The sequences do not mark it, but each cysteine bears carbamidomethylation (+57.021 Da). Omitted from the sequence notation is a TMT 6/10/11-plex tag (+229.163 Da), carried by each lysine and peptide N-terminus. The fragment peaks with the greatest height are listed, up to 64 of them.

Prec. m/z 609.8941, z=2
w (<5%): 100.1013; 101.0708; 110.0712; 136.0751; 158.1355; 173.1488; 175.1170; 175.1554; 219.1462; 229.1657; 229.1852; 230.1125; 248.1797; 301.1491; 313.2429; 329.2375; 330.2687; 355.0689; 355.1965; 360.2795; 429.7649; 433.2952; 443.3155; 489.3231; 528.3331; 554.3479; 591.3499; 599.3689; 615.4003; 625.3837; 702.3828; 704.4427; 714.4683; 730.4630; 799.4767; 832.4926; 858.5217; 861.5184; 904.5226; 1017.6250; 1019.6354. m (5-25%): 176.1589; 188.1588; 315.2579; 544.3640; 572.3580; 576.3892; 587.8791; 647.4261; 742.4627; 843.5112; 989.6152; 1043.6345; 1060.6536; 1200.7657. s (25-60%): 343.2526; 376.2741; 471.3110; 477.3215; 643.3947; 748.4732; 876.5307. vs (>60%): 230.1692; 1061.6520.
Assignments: 376.2741 -> y1 +K; 477.3215 -> y2 +T; 576.3892 -> y3 +V; 647.4261 -> y4 +A; 748.4732 -> y5 +T; 876.5307 -> y6 +Q; 343.2526 -> b1 +L; 471.3110 -> b2 +Q; 572.3580 -> b3 +T; 643.3947 -> b4 +A; 742.4627 -> b5 +V; 843.5112 -> b6 +T; 730.4630 -> y5-18; 858.5217 -> y6-18; 429.7649 -> y6-18^2; 554.3479 -> b3-18; 625.3837 -> b4-18; 315.2579 -> a1; 443.3155 -> a2; 544.3640 -> a3; 615.4003 -> a4; 714.4683 -> a5; 230.1125 -> internal QT; 301.1491 -> internal QTA; 101.0708 -> immonium Q; 230.1692 -> cleaved tag
Ranking: {"LQTAVTK": "99%"}
Calculated monoisotopic mass: 1217.7749 Da; Share of listed intensity explained: 68%; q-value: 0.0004; Protein's organism: Nematostella vectensis

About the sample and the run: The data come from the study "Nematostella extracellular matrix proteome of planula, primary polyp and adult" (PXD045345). organism=Nematostella vectensis. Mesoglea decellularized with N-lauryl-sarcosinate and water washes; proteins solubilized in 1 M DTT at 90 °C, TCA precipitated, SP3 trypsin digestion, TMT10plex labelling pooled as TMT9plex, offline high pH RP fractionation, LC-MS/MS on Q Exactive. Conditions of this sample: material: decellularized mesoglea (extracellular matrix). The peptides come from proteins digested with trypsin. MS/MS acquired on Q Exactive.